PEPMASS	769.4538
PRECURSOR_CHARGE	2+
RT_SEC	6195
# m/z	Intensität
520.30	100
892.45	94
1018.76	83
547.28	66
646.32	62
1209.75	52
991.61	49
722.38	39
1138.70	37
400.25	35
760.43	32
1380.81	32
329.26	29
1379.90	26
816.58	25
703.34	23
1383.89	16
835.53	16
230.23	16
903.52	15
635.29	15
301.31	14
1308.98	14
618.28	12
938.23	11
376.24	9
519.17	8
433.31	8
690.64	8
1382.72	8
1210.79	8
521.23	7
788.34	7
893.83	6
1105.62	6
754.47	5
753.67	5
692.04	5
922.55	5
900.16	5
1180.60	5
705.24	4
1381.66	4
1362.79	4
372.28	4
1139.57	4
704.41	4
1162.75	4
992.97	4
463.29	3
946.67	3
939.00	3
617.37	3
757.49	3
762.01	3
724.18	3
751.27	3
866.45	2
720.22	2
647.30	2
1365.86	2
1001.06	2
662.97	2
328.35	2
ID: (+229.16)-VAFVGLSDSGK(+229.16) (confident)
Modifications: a TMT 6/10/11-plex tag on the N-terminus and a TMT 6/10/11-plex tag on K11
Formula: C64[13C]8H118N14[15N]2O20
Calculated mass: 1536.8917 Da
Precursor error: +0.9 ppm
Explained intensity: 80%
Cleavages seen: 10 of 10
Source protein: Signal recognition particle receptor subunit beta (PAPYR_1395, A0ABQ8USW6)
Protein positions: 34-44
Observed mass: 1536.893 Da
Order taken from the database: none
Ion assignments:
ion	m/z
y3	520.30
y7	892.45
b8	1018.76
b3	547.28
b4	646.32
y10	1209.75
y8	991.61
y5	722.38
y9	1138.70
b2	400.25
precursor-H2O²⁺	760.43
b1	329.26
b6	816.58
b5	703.34
y6	835.53
b7	903.52
y4	635.29
a1	301.31
y4-NH3 or a4	618.28
y1	376.24
a3	519.17
y2	433.31
y10 13C	1210.79
y3 13C	521.23
b9	1105.62
y5-NH3	705.24
a2	372.28
y9 13C	1139.57
b10	1162.75
y4-H2O	617.37
b4 13C	647.30

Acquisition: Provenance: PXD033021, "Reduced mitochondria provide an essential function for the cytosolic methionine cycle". The sample under study is from Paratrimastix pyriformis. Sample details: material: cells; tmt channels: differential centrifugation subcellular fractions (LOPIT). Digested with trypsin. The spectra come from Orbitrap Fusion, and fragmentation was by CID. Low-resolution MS/MS; allow 0.5 m/z on fragment masses.